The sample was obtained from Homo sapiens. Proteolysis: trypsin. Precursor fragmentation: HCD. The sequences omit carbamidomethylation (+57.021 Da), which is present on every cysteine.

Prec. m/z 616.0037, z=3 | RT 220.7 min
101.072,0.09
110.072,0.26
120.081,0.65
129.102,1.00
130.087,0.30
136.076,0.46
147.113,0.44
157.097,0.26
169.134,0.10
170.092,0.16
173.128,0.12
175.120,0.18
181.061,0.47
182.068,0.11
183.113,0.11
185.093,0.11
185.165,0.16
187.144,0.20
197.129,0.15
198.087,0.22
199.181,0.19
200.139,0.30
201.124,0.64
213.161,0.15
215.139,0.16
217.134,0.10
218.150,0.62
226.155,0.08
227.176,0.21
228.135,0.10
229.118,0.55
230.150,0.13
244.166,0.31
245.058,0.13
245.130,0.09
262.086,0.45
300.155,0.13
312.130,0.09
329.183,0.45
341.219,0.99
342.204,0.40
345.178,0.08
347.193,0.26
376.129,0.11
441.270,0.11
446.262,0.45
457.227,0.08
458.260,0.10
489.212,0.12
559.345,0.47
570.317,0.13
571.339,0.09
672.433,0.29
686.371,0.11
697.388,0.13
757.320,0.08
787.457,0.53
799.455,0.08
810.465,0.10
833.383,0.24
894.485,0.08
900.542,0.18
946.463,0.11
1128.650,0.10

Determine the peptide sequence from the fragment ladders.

The precursor ion at m/z 616.0037 carries charge 3+, so its neutral mass is 1844.989 Da.

y series from the C-terminal end, starting value H2O + H+ (19.018):
y1 147.113: +128.095 = K
y2 218.150: +71.037 = A
y3 347.193: +129.043 = E
y4 446.262: +99.069 = V
y5 559.345: +113.083 = L/I
y6 672.433: +113.088 = L/I
y7 787.457: +115.024 = D
y8 900.542: +113.085 = L/I
y10 1128.650: +228.108 = a gap that could be D + L/I, or E + V, or M + P
Last y -> MH+ (whole peptide): 717.35 = a stretch that the mass alone does not identify

b ions read from the N-terminal end; the starting point is a proton (1.007):
b2 262.086: +261.079 = a gap that could be C(+57.02) + T, or M(+15.99) + N
b3 376.129: +114.043 = N
b4 489.212: +113.083 = L/I
b? 833.383: +344.171 = a stretch that the mass alone does not identify
b? 946.463: +113.080 = L/I

Given the precursor mass, the b ion at 489.212 and the y ion at 1128.650 break bonds that are 229.14 apart: a gap that could be K + T
Given the precursor mass, the b ion at 833.383 and the y ion at 1128.650 break bonds that are 115.03 apart: D

What the steps support is <gap 261.079>NL<gap 229.14>DLLDLLVEAK; they leave the rest open. Mass does not tell L from I, so L stands for either.

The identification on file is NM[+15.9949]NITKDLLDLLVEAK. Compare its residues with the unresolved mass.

261.079 = NM[+15.9949] (calculated 261.078)
229.14 = TK (calculated 229.143)
Its calculated mass is 1844.992 Da, and the precursor gives 1844.989.

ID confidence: 0.99
Peak labels:
129.102	y1-H2O
130.087	y1-NH3
147.113	y1
198.087	b2-CH4SO
200.139	y2-H2O
201.124	y2-NH3
218.150	y2
245.058	b2-NH3
262.086	b2
300.155	int. VEA
312.130	b3-CH4SO
329.183	y3-H2O
342.204	int. DLL
345.178	int. TKD
347.193	y3
376.129	b3
441.270	int. DLLV
446.262	y4
457.227	int. DLLD
458.260	int. ITKD
489.212	b4
559.345	y5
672.433	y6
787.457	y7
833.383	b7
900.542	y8
946.463	b8
1128.650	y10